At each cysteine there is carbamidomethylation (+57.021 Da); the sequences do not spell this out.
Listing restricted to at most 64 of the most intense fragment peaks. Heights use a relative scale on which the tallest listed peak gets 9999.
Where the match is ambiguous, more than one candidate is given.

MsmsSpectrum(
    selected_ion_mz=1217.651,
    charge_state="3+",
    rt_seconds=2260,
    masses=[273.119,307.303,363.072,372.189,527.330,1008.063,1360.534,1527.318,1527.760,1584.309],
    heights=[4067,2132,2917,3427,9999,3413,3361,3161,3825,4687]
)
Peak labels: 527.330 = y5, 273.119 = b3, 372.189 = b4, 1527.318 = y30^2
Possible identities:
1) SANVILFIDEIHTIVGAGASEGGM[Oxidation]DAANILKPALAR - 60%

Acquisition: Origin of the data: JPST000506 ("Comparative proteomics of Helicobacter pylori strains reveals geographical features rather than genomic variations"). Recorded for this sample: organism: Helicobacter pylori. Digestion: trypsin.